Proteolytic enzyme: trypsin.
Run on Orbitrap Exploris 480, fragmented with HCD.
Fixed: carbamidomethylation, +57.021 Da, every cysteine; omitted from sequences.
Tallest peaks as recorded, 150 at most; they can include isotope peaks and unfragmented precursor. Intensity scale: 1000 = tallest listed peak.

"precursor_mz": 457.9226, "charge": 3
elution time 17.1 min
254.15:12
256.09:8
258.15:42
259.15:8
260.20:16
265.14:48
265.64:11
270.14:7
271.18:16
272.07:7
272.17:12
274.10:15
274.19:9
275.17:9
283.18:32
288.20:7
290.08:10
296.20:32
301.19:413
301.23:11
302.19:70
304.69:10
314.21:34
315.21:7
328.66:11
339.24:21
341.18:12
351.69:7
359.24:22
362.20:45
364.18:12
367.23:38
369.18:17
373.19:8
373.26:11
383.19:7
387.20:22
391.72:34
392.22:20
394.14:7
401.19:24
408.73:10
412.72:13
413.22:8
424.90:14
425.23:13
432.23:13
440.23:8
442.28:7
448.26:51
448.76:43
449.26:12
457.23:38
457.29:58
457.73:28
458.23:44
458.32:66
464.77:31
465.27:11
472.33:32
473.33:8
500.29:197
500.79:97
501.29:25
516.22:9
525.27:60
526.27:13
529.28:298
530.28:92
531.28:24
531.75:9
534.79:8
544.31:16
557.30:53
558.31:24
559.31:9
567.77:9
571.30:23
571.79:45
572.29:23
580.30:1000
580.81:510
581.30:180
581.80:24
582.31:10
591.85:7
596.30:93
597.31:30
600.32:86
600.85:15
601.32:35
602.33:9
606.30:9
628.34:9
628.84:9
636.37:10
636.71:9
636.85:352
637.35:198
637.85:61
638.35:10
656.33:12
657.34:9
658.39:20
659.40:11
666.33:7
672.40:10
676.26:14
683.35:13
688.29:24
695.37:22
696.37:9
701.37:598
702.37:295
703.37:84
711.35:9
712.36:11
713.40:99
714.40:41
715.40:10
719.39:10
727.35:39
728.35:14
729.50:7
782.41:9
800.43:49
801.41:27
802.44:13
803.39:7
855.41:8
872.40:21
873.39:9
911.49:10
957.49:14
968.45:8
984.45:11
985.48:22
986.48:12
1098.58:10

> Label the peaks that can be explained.
288.20 -> y2, 359.24 -> y3, 472.33 -> y4, 301.19 -> y5++, 658.39 -> y6, 464.77 -> y8++, 500.29 -> y9++, 580.30 -> y10++, 636.85 -> y11++, 424.90 -> y11+++, 373.19 -> b3, 271.18 -> y2-NH3, 571.30 -> y10-H2O++, 571.79 -> y10-NH3++, 628.34 -> y11-NH3++, 425.23 -> y11+++ isotope, 465.27 -> y8++ isotope, 473.33 -> y4 isotope, 500.79 -> y9++ isotope, 501.29 -> y9++ 2nd isotope, 572.29 -> y10-NH3++ isotope, 580.81 -> y10++ isotope, 581.30 -> y10++ 2nd isotope, 581.80 -> y10++ 3rd isotope, 628.84 -> y11-NH3++ isotope, 637.35 -> y11++ isotope, 637.85 -> y11++ 2nd isotope, 638.35 -> y11++ 3rd isotope

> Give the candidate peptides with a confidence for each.
#1 VLCANRGEIAIR [99%]
Apparently also in the isolation window: ADSIECVAYSQK, 3+, precursor 457.55. Ions: 274.10 -> b3, 362.20 -> y3, 525.27 -> y4, 596.30 -> y5, 676.26 -> b6, 695.37 -> y6, 855.41 -> y7